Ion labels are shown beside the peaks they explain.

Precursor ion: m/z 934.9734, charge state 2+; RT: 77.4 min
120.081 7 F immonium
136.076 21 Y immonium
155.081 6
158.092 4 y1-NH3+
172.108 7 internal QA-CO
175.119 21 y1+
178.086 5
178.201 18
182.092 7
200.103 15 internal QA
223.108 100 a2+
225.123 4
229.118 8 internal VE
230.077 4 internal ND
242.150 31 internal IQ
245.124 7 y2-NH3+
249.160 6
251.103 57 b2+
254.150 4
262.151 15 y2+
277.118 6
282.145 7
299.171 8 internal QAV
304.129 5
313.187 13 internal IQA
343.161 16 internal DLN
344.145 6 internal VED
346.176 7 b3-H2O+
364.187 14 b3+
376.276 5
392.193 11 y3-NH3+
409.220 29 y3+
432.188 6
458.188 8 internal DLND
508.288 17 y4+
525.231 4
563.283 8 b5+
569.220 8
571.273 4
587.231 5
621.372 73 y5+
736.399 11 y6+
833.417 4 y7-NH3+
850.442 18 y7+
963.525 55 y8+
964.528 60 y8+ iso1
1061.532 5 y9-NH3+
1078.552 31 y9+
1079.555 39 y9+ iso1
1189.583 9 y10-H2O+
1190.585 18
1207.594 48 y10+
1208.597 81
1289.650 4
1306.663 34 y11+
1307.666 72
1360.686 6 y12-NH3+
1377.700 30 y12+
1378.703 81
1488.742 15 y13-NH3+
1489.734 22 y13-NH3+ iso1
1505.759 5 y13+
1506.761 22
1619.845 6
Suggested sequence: SYIQAVEDLNDLVFSR
Assignment confidence: 99%
Modified residues: none
Theoretical neutral mass: 1867.9316 Da
Precursor mass error: +0.3 ppm
Intensity explained: 70%
Backbone bonds with an ion: 14 of 15
Observed mass: 1867.932 Da

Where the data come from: This sample is of Mus musculus origin. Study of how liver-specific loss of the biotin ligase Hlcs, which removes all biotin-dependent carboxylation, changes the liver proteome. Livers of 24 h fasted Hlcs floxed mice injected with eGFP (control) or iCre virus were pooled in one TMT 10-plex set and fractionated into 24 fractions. Sample details: run type: fraction series; material: liver; genotype: Hlcs floxed; time: 24 h fasted; tmt mix: eGFP-injected control and iCre-injected Hlcs liver knockout; fraction: 14. Proteins were proteolysed with trypsin. The spectra come from Orbitrap Fusion Lumos, and fragmentation was by HCD.